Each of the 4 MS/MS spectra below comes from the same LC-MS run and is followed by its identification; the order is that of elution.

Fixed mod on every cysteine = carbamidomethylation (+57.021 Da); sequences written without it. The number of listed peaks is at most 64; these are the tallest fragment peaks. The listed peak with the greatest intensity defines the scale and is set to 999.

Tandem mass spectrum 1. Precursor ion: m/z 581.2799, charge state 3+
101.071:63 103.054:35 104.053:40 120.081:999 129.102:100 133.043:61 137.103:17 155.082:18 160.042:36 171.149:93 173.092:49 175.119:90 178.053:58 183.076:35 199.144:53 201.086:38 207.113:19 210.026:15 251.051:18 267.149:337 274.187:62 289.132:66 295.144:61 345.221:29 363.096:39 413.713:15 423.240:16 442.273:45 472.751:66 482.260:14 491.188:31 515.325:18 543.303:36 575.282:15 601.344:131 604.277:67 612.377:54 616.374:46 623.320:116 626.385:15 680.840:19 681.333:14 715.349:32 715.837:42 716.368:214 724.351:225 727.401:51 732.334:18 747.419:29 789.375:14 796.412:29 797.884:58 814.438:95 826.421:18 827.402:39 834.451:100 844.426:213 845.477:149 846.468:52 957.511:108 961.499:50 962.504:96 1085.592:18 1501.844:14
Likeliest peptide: FFSDCKIQN[Deamidated]GAQGIR
ID confidence: almost certain
Peak assignments:
101.071 63 Imm-Q
103.054 35 unassigned
104.053 40 unassigned
120.081 999 Imm-F
129.102 100 unassigned
133.043 61 Imm-C(cam)
137.103 17 unassigned
155.082 18 unassigned
160.042 36 unassigned
171.149 93 unassigned
173.092 49 unassigned
175.119 90 y1
178.053 58 unassigned
183.076 35 unassigned
199.144 53 unassigned
201.086 38 unassigned
207.113 19 unassigned
210.026 15 unassigned
251.051 18 unassigned
267.149 337 a2
274.187 62 unassigned
289.132 66 int. CK
295.144 61 b2
345.221 29 y3
363.096 39 int. SDC
413.713 15 unassigned
423.240 16 unassigned
442.273 45 unassigned
472.751 66 unassigned
482.260 14 unassigned
491.188 31 int. SDCK
515.325 18 unassigned
543.303 36 y10++
575.282 15 precursor-H2O+++
601.344 131 y6
604.277 67 unassigned
612.377 54 unassigned
616.374 46 unassigned
623.320 116 y11++
626.385 15 unassigned
680.840 19 y12++
681.333 14 unassigned
715.349 32 y13-H2O++
715.837 42 y13-NH3++
716.368 214 y7
724.351 225 y13++
727.401 51 unassigned
732.334 18 unassigned
747.419 29 unassigned
789.375 14 y14-NH3++
796.412 29 unassigned
797.884 58 y14++
814.438 95 unassigned
826.421 18 unassigned
827.402 39 y8-NH3
834.451 100 unassigned
844.426 213 y8
845.477 149 unassigned
846.468 52 unassigned
957.511 108 y9
961.499 50 unassigned
962.504 96 unassigned
1085.592 18 unassigned
1501.844 14 unassigned

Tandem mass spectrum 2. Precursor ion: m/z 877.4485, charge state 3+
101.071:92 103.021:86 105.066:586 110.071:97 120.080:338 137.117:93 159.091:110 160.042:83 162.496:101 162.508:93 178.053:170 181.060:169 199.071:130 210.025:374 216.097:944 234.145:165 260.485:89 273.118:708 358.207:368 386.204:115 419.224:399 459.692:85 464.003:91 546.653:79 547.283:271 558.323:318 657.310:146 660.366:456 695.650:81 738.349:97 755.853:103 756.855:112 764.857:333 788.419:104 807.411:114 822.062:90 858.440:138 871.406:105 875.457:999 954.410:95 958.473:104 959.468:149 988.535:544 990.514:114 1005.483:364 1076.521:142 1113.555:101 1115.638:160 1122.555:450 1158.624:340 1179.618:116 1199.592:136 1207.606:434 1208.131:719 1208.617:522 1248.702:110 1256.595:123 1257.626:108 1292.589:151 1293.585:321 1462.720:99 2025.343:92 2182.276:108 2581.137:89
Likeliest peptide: SQGLSQLYHNQSQGLLSQLQGQSK selected as M+1
ID confidence: highly likely
Peak assignments:
101.071 92 Imm-Q
103.021 86 unassigned
105.066 586 unassigned
110.071 97 Imm-H
120.080 338 unassigned
137.117 93 unassigned
159.091 110 unassigned
160.042 83 unassigned
162.496 101 unassigned
162.508 93 unassigned
178.053 170 unassigned
181.060 169 unassigned
199.071 130 b2-NH3
210.025 374 unassigned
216.097 944 b2
234.145 165 y2
260.485 89 unassigned
273.118 708 b3
358.207 368 a4
386.204 115 b4
419.224 399 y4
459.692 85 unassigned
464.003 91 unassigned
546.653 79 unassigned
547.283 271 y5
558.323 318 unassigned
657.310 146 unassigned
660.366 456 y6
695.650 81 unassigned
738.349 97 unassigned
755.853 103 b14-H2O++
756.855 112 unassigned
764.857 333 b14++
788.419 104 y7
807.411 114 unassigned
822.062 90 unassigned
858.440 138 y8-NH3
871.406 105 unassigned
875.457 999 y8
954.410 95 unassigned
958.473 104 y17++
959.468 149 unassigned
988.535 544 y9
990.514 114 unassigned
1005.483 364 unassigned
1076.521 142 unassigned
1113.555 101 y20-H2O++
1115.638 160 unassigned
1122.555 450 y20++
1158.624 340 unassigned
1179.618 116 unassigned
1199.592 136 unassigned
1207.606 434 y22++
1208.131 719 unassigned
1208.617 522 unassigned
1248.702 110 unassigned
1256.595 123 b11
1257.626 108 unassigned
1292.589 151 unassigned
1293.585 321 unassigned
1462.720 99 unassigned
2025.343 92 unassigned
2182.276 108 unassigned
2581.137 89 unassigned

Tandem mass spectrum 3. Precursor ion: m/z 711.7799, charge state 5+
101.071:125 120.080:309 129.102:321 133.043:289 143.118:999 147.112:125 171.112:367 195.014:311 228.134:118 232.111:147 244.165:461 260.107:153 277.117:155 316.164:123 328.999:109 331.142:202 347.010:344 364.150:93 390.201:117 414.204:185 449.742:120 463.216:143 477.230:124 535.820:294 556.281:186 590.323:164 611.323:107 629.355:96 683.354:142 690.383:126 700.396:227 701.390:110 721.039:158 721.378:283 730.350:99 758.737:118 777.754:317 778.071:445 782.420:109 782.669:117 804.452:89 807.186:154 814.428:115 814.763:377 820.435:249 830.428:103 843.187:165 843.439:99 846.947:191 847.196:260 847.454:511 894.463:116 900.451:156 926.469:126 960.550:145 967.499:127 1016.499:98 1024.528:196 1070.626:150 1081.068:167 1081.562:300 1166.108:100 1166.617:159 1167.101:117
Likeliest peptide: AVCVLKGDGPVQGIINFEQKESN[Deamidated]GPVKVWGSIK
ID confidence: highly likely
Peak assignments:
101.071 125 Imm-Q
120.080 309 Imm-F
129.102 321 y1-H2O
133.043 289 Imm-C(cam)
143.118 999 a2
147.112 125 y1
171.112 367 b2
195.014 311 unassigned
228.134 118 unassigned
232.111 147 unassigned
244.165 461 unassigned
260.107 153 unassigned
277.117 155 unassigned
316.164 123 unassigned
328.999 109 unassigned
331.142 202 b3
347.010 344 unassigned
364.150 93 unassigned
390.201 117 unassigned
414.204 185 unassigned
449.742 120 unassigned
463.216 143 unassigned
477.230 124 unassigned
535.820 294 y10++
556.281 186 unassigned
590.323 164 y5
611.323 107 unassigned
629.355 96 unassigned
683.354 142 y18+++
690.383 126 unassigned
700.396 227 unassigned
701.390 110 unassigned
721.039 158 y19+++
721.378 283 y19+++ M+1
730.350 99 unassigned
758.737 118 y20+++
777.754 317 y21+++
778.071 445 unassigned
782.420 109 unassigned
782.669 117 unassigned
804.452 89 unassigned
807.186 154 unassigned
814.428 115 unassigned
814.763 377 unassigned
820.435 249 y22+++
830.428 103 unassigned
843.187 165 unassigned
843.439 99 b8
846.947 191 unassigned
847.196 260 unassigned
847.454 511 unassigned
894.463 116 unassigned
900.451 156 b9
926.469 126 unassigned
960.550 145 unassigned
967.499 127 y17++
1016.499 98 unassigned
1024.528 196 y18++
1070.626 150 y10
1081.068 167 y19++
1081.562 300 y19++ M+1
1166.108 100 y21++
1166.617 159 y21++ M+1
1167.101 117 unassigned

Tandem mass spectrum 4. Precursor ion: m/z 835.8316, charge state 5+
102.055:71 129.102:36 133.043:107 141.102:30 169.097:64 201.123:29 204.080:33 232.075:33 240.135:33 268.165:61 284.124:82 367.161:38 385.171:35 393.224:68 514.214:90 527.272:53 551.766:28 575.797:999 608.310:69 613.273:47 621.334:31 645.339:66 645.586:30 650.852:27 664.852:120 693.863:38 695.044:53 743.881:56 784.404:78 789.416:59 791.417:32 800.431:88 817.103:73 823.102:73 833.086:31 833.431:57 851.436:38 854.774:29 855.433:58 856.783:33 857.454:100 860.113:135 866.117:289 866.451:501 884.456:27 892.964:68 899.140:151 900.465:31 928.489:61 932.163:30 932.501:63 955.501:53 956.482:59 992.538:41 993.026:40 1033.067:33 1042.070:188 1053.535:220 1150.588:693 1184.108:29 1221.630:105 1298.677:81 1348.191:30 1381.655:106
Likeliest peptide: MN[Deamidated]GRKQSLGELIGTLNAAKVPADTEVVCAPPTAYIDFAR
ID confidence: highly likely
Competing matches: MNGRKQ[Deamidated]SLGELIGTLNAAKVPADTEVVCAPPTAYIDFAR - less likely
Same sequence; the site is what is uncertain.
Peak assignments under the best match:
102.055 71 Imm-E
129.102 36 unassigned
133.043 107 Imm-C(cam)
141.102 30 int. PA-CO
169.097 64 int. PA
201.123 29 int. SL
204.080 33 int. CA-CO
232.075 33 int. CA
240.135 33 unassigned
268.165 61 int. VPA
284.124 82 int. PAD
367.161 38 unassigned
385.171 35 int. PADT
393.224 68 y3
514.214 90 int. PADTE
527.272 53 y9++
551.766 28 b10++
575.797 999 y10++
608.310 69 b11++
613.273 47 unassigned
621.334 31 y5
645.339 66 unassigned
645.586 30 unassigned
650.852 27 unassigned
664.852 120 b12++
693.863 38 unassigned
695.044 53 b20+++
743.881 56 b14++
784.404 78 y6
789.416 59 b23+++
791.417 32 b15-H2O++
800.431 88 b15++
817.103 73 unassigned
823.102 73 b24+++
833.086 31 unassigned
833.431 57 unassigned
851.436 38 unassigned
854.774 29 unassigned
855.433 58 y7
856.783 33 unassigned
857.454 100 b16++
860.113 135 unassigned
866.117 289 b25+++
866.451 501 b25+++ M+1
884.456 27 b17-NH3++
892.964 68 b17++
899.140 151 b26+++
900.465 31 unassigned
928.489 61 b18++
932.163 30 b27+++
932.501 63 b27+++ M+1
955.501 53 unassigned
956.482 59 y8
992.538 41 b19++
993.026 40 unassigned
1033.067 33 b20-H2O++
1042.070 188 b20++
1053.535 220 y9
1150.588 693 y10
1184.108 29 unassigned
1221.630 105 y11
1298.677 81 b25++
1348.191 30 unassigned
1381.655 106 y12

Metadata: Sampled organism(s): Homo sapiens. UPS1 standard protein mixture spiked at 100, 300 or 600 fmol; shotgun LC-MS/MS on a Q Exactive. The protein sample was treated with trypsin for digestion. Fragmentation used: HCD.